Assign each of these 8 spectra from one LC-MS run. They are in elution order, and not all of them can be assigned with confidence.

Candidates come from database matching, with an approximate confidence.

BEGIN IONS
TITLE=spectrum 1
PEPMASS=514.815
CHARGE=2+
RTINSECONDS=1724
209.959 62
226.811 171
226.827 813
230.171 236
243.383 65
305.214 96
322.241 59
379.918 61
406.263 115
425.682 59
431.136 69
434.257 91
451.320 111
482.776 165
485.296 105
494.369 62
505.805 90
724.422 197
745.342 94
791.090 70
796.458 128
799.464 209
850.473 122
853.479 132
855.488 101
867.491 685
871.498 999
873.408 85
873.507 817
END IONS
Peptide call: no reliable match

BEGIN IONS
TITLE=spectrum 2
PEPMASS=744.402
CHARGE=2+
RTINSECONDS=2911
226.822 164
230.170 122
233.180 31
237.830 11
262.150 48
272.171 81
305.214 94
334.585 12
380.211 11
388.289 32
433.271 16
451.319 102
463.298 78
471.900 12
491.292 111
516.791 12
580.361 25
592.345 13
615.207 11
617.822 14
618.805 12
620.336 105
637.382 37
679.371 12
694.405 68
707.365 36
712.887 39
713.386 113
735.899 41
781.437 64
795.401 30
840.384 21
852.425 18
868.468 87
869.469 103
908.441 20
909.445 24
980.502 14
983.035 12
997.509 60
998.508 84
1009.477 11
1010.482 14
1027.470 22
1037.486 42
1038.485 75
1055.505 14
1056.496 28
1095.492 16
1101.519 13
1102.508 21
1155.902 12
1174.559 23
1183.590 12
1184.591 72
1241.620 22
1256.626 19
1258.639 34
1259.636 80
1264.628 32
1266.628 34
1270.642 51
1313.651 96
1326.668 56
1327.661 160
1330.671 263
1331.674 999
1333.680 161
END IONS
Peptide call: (tmtpro)-MPSSDSQK(tmtpro), very low, 30%; or something else, moderate, 70%
Peaks accounted for: 620.336 b3, 451.319 y1, 305.214 whole tag, 868.468 y5, 781.437 y4, 1037.486 b7, 707.365 b4, 592.345 a3, 679.371 a4

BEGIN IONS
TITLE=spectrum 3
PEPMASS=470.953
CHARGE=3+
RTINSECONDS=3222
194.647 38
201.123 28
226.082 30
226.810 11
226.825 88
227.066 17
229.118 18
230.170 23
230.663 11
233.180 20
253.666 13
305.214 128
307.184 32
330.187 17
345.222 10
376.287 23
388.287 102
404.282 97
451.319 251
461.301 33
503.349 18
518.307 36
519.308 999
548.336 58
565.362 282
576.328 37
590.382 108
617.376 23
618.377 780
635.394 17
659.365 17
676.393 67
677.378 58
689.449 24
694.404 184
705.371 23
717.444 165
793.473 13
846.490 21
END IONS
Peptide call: (tmtpro)-VDVVENK(tmtpro), high, 95%
Peaks accounted for: 519.308 b2, 618.377 b3, 565.362 y2, 451.319 y1, 694.404 y3, 717.444 b4, 305.214 whole tag, 590.382 a3, 404.282 b1, 676.393 y3-H2O, 548.336 y2-NH3, 677.378 y3-NH3, 201.123 internal-VE-CO, 689.449 a4, 376.287 a1, 846.490 b5, 229.118 internal-VE, 793.473 y4

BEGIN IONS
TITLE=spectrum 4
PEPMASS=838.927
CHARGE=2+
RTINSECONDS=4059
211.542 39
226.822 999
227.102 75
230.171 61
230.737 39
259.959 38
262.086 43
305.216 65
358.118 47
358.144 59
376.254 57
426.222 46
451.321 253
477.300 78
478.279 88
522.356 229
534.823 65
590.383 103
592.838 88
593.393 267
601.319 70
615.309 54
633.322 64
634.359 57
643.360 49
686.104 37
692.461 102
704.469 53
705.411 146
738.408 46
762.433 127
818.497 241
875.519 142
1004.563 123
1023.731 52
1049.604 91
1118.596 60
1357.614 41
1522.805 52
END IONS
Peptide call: none found
Part of the spectrum fits: (tmtpro)-ATIDGLENM(ox)NSPEMVAAK(tmtpro) (3+, m/z 839.11): 451.321 y1, 477.300 b2, 522.356 y2, 590.383 b3, 593.393 y3, 692.461 y4, 705.411 b4, 762.433 b5, 875.519 b6, 1004.563 b7, 1049.604 y7, 1118.596 b8

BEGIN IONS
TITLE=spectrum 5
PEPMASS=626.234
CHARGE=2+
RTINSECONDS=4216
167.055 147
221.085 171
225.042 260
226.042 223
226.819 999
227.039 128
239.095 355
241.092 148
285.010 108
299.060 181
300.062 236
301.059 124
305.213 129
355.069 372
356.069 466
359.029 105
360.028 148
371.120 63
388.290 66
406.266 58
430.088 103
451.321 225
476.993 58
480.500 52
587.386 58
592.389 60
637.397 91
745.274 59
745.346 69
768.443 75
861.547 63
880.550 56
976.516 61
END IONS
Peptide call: not identified

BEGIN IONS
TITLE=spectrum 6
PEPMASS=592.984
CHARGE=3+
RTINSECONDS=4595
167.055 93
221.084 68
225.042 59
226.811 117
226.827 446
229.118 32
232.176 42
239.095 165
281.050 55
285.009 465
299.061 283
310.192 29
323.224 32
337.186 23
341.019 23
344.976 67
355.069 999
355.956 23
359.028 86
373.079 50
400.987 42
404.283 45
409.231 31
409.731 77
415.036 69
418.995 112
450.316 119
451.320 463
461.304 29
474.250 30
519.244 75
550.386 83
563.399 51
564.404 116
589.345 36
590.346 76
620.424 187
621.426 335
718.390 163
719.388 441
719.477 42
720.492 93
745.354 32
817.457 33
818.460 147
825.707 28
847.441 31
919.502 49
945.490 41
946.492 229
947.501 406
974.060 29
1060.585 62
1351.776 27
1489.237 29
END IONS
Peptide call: no peptide assigned

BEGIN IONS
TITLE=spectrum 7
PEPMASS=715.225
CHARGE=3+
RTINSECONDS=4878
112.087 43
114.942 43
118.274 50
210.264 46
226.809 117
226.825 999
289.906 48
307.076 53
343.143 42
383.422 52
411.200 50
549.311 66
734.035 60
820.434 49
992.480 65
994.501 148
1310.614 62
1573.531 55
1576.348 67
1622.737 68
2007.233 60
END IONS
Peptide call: not identified

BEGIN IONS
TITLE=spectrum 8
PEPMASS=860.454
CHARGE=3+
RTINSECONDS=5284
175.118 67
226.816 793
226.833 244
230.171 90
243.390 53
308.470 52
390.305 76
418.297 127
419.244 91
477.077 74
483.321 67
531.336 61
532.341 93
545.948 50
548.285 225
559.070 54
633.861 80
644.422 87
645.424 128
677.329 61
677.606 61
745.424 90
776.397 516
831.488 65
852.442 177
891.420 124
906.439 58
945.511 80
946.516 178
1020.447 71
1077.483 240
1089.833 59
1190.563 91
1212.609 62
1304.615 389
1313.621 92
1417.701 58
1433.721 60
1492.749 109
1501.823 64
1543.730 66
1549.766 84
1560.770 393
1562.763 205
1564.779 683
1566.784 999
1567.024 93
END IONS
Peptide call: unidentified

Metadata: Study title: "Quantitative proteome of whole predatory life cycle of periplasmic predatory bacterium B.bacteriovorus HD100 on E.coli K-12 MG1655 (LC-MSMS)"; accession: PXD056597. The sample is from Bdellovibrio bacteriovorus HD100. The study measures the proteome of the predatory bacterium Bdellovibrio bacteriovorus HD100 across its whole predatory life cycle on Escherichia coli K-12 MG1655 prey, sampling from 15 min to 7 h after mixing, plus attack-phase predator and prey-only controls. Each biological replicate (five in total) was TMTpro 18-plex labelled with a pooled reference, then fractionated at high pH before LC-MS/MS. Sample conditions: strain: HD100 and K-12 MG1655; material: cell pellet; genotype: wild type; medium: Ca/HEPES buffer. The enzyme used for digestion was trypsin. Instrument | Orbitrap Fusion Lumos.